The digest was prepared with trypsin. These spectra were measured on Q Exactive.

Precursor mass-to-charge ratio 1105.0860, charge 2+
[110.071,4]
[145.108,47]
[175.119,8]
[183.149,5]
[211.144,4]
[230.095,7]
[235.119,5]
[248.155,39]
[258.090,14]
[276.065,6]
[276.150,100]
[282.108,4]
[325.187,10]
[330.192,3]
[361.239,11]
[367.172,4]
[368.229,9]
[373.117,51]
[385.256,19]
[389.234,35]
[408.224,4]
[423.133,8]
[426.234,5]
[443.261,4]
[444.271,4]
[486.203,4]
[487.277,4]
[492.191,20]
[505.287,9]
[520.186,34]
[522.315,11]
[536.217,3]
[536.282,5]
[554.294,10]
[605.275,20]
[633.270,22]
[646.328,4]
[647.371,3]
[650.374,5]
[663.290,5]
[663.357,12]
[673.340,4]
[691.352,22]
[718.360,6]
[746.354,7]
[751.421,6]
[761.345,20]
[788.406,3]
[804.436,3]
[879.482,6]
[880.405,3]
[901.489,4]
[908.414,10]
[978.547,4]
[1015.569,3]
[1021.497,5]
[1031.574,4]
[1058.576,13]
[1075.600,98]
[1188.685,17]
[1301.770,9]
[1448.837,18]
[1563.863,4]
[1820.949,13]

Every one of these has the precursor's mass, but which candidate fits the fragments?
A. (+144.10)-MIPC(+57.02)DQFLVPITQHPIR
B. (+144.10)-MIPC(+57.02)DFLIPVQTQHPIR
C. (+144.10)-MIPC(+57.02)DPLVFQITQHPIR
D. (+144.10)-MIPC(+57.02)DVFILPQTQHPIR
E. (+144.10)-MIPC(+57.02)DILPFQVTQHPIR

B, sequence (+144.10)-MIPC(+57.02)DFLIPVQTQHPIR. For the b and y ions, the match counts are 12 for A, 18 for B, 12 for C, 13 for D and 13 for E.

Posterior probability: 99%
Ion assignments: y1 (175.12) | y3 (385.26) | y4 (522.32) | y5 (650.37) | y6 (751.42) | y7 (879.48) | y8 (978.55) | y9 (1075.60) | y10 (1188.69) | y11 (1301.77) | y12 (1448.84) | y13 (1563.86) | y15 (1820.95) | b1 (276.15) | b2 (389.23) | b5 (761.35) | b6 (908.41) | b7 (1021.50) | y3-NH3 (368.23) | y4-NH3 (505.29) | y9-NH3 (1058.58) | a1 (248.16) | a2 (361.24) | int IP-CO (183.15) | int IP (211.14) | int PC(+57.02)-CO (230.10) | int HP (235.12) | int PC(+57.02) (258.09) | int C(+57.02)D (276.07) | int PVQ (325.19) | int TQH (367.17) | int PC(+57.02)D (373.12) | int C(+57.02)DF (423.13) | int PVQT (426.23) | int IPC(+57.02)D (486.20) | int PC(+57.02)DF (520.19) | int C(+57.02)DFL (536.22) | int PVQTQ (554.29) | int PC(+57.02)DFL (633.27) | int PVQTQH (691.35) | int PC(+57.02)DFLI (746.35) | imm(H) (110.07) | cleaved tag (145.11)